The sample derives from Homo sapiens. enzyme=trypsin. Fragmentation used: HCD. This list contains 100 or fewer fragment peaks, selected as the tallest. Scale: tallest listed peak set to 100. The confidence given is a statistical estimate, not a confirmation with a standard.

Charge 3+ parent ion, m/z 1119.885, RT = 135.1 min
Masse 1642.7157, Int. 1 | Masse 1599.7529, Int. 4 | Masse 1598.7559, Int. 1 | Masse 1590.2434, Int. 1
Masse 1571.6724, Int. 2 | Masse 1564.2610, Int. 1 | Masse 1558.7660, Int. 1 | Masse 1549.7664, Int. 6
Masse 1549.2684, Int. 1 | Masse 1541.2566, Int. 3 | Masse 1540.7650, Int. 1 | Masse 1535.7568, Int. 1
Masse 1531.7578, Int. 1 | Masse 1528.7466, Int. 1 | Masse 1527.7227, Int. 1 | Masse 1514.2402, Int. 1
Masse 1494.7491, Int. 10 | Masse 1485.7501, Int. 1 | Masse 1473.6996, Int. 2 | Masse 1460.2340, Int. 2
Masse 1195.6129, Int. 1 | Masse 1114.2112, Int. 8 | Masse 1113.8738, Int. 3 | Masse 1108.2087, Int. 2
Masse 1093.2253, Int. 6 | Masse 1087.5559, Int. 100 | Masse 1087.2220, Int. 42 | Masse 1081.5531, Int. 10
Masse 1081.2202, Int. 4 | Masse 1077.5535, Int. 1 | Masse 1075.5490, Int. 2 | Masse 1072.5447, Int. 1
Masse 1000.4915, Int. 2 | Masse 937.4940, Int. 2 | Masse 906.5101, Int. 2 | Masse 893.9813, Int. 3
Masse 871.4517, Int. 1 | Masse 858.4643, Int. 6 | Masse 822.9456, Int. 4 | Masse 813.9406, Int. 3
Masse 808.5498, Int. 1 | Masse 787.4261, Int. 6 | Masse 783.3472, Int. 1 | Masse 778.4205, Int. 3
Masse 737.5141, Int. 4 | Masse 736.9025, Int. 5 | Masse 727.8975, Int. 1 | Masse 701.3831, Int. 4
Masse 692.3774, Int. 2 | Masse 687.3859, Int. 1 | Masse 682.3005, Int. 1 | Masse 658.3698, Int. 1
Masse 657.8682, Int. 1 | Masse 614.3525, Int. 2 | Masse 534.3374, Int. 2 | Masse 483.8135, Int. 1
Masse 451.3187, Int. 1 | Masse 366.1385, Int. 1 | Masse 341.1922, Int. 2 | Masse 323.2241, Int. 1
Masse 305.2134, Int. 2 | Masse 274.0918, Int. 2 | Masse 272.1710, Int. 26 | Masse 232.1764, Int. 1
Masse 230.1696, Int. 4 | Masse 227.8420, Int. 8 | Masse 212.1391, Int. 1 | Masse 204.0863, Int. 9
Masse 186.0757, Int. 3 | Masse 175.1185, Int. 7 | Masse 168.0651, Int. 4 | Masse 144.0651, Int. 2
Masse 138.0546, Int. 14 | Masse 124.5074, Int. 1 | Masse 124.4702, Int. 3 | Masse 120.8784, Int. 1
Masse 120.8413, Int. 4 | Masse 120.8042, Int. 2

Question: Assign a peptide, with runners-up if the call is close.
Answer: [TMTpro]-K[TMTpro]ASATC[Carbamidomethyl]SSATAAASSGLEEWTSRS[Phospho]PR, probability 98%

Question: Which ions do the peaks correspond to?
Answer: 175.1185 (y1), 272.1710 (y2), 305.2134 (cleaved tag), 341.1922 (y3-H3PO4), 483.8135 (b4^2), 534.3374 (b5^2), 614.3525 (b6^2), 657.8682 (b7^2), 658.3698 (b7^2 iso1), 682.3005 (y5), 692.3774 (b8-H2O^2), 701.3831 (b8^2), 727.8975 (b9-H2O^2), 736.9025 (b9^2), 737.5141 (b1), 778.4205 (b10-H2O^2), 783.3472 (y6), 787.4261 (b10^2), 808.5498 (b2), 813.9406 (b11-H2O^2), 822.9456 (b11^2), 858.4643 (b12^2), 871.4517 (y7-H3PO4), 893.9813 (b13^2), 937.4940 (b14^2), 1000.4915 (y8-H3PO4), 1087.2220 (prec-H3PO4^3), 1087.5559 (prec-H3PO4^3 iso1), 1113.8738 (prec-H2O^3), 1114.2112 (prec-NH3^3), 1460.2340 (b23^2), 1473.6996 (y13-H3PO4), 1494.7491 (b24-H3PO4^2), 1571.6724 (y13), 1642.7157 (y14)

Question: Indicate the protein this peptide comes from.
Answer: OTU domain-containing protein 5 (OTUD5, Q96G74), residues 429 to 454.

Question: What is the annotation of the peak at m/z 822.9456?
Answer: m/z 822.9456 is assigned as b11^2, that is, the first 11 residues (KASATCSSATA), charge 2+.

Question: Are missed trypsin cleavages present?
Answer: The sequence shows 2: after K1 and R23.